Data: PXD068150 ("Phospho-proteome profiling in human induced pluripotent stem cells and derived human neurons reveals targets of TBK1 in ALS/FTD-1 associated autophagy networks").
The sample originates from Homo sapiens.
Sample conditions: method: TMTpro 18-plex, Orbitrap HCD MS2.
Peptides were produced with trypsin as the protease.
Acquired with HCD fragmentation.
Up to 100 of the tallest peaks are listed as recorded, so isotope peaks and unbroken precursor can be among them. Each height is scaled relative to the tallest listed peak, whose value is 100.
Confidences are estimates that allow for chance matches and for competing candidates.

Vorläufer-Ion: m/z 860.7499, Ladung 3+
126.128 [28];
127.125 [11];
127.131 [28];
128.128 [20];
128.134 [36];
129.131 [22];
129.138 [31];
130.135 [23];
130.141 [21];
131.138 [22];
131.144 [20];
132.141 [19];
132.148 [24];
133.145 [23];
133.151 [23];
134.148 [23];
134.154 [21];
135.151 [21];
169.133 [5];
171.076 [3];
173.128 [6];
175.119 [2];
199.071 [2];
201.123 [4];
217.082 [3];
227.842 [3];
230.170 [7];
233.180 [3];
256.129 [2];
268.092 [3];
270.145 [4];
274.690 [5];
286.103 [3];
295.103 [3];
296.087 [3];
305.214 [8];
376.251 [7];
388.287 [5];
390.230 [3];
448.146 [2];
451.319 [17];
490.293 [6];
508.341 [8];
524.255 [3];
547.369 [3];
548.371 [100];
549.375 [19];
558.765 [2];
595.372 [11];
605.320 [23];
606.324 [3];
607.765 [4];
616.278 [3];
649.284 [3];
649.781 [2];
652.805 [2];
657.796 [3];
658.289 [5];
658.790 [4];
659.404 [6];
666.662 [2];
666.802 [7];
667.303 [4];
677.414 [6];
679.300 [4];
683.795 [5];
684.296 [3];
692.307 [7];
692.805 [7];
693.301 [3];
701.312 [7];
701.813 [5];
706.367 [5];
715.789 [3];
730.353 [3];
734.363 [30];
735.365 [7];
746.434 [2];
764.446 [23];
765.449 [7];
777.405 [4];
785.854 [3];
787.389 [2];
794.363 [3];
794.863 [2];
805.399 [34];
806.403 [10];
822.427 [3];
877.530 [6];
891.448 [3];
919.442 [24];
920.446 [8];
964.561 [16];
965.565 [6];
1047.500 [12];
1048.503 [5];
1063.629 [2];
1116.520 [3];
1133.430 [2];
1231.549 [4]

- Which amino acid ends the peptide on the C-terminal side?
  K (lysine).

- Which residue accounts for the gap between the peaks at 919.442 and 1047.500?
  The gap comes to 128.058. The residue that fits is glutamine (Q), residue mass 128.059.

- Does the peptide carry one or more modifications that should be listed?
  Reportable modification: yes; a TMTpro tag on the N-terminus, phosphorylation on S8 and a TMTpro tag on K18.

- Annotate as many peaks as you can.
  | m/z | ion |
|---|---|
| 451.319 | y1 |
| 548.371 | y2 |
| 274.690 | y2^2 |
| 677.414 | y3 |
| 764.446 | y4 |
| 877.530 | y5 |
| 964.561 | y6 |
| 1063.629 | y7 |
| 376.251 | b1 |
| 490.293 | b2 |
| 605.320 | b3 |
| 734.363 | b4 |
| 805.399 | b5 |
| 919.442 | b6 |
| 1047.500 | b7 |
| 659.404 | y3-H2O |
| 746.434 | y4-H2O |
| 787.389 | b5-H2O |
| 1116.520 | b8-H3PO4 |
| 1231.549 | b9-H3PO4 |
| 706.367 | a4 |
| 777.405 | a5 |
| 891.448 | a6 |
| 173.128 | SL-CO internal |
| 199.071 | DT-H2O internal |
| 201.123 | SL internal |
| 217.082 | DT internal |
| 305.214 | whole tag |
| 126.128 | tag reporter |
| 127.125 | tag reporter |
| 127.131 | tag reporter |
| 128.128 | tag reporter |
| 128.134 | tag reporter |
| 129.131 | tag reporter |
| 129.138 | tag reporter |
| 130.135 | tag reporter |
| 130.141 | tag reporter |
| 131.138 | tag reporter |
| 131.144 | tag reporter |
| 132.141 | tag reporter |
| 132.148 | tag reporter |
| 133.145 | tag reporter |
| 133.151 | tag reporter |
| 134.148 | tag reporter |
| 134.154 | tag reporter |
| 135.151 | tag reporter |
| 549.375 | y2 iso1 |
| 606.324 | b3 iso1 |
| 735.365 | b4 iso1 |
| 765.449 | y4 iso1 |
| 806.403 | b5 iso1 |
| 920.446 | b6 iso1 |
| 965.565 | y6 iso1 |
| 1048.503 | b7 iso1 |

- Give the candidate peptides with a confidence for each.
  1) [+304.2071]-ANDEANQS[+79.9663]DTSVSLSEPK[+304.2071] (confidence 99%)

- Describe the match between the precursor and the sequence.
  The calculated m/z comes out at 860.7489, for an error of +1.1 ppm.

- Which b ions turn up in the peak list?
  b1, b2, b3, b4, b5, b6 and b7.

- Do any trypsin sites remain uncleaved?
  Missed sites: 0.